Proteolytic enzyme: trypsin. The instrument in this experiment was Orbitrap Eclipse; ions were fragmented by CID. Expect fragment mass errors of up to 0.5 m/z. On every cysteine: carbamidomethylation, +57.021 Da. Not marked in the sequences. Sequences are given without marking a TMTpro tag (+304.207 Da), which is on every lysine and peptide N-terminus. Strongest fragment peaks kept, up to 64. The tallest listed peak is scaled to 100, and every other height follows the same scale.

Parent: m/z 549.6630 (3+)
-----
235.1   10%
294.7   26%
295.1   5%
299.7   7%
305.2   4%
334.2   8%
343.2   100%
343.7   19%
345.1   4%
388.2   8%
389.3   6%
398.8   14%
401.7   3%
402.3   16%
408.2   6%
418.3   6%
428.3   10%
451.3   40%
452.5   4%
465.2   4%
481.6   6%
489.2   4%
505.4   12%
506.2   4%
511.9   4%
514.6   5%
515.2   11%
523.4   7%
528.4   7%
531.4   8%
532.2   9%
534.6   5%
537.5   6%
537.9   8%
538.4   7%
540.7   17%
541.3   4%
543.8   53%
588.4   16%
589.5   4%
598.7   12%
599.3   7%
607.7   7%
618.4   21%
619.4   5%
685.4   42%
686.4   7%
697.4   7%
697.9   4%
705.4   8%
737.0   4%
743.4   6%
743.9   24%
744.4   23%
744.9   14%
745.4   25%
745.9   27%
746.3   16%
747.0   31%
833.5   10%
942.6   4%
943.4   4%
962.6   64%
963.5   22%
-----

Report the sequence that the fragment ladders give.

The precursor ion at m/z 549.6630 carries charge 3+, so its neutral mass is 1645.967 Da.

y ions, from the C-terminus, starting at water plus a proton (19.018):
y1 451.3: +432.3 = K(+304.21)
y2 588.4: +137.1 = H
y3 685.4: +97.0 = P
y5 942.6: +257.2 = possibly A + W, or C(+57.02) + P, or E + Q, or R + T
Gap between the last y ion and the whole peptide (MH+): 704.4 = a stretch that the mass alone does not identify

Stepping through the b ions from the N-terminus, beginning from a proton (1.007):
b2 505.4: +504.4 = possibly A + E, or L/I + S, or T + V, after taking off the terminal +304.21
b3 618.4: +113.0 = L/I
b4 705.4: +87.0 = S
b5 833.5: +128.1 = Q
b6 962.6: +129.1 = E
From the final b ion to the whole peptide (MH+ minus water): 666.4 = a stretch that the mass alone does not identify

That gives [504.4 Da]LSQEPHK; these steps do not settle the rest. Each L may be isoleucine.

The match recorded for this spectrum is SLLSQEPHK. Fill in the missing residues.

The gap of 504.4 is [TMTpro]-SL, calculated 504.323.
Peptide mass: 1645.965 Da (calculated).

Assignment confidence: very high, 99%
Identified fragments: 451.3 = y1 | 588.4 = y2 | 294.7 = y2^2 | 685.4 = y3 | 343.2 = y3^2 | 942.6 = y5 | 515.2 = y6^2 | 505.4 = b2 | 618.4 = b3 | 705.4 = b4 | 833.5 = b5 | 962.6 = b6 | 598.7 = b8^2 | 398.8 = y4-H2O^2 | 543.8 = precursor-H2O^3 | 452.5 = y1+i | 506.2 = b2+i | 589.5 = y2+i | 686.4 = y3+i | 963.5 = b6+i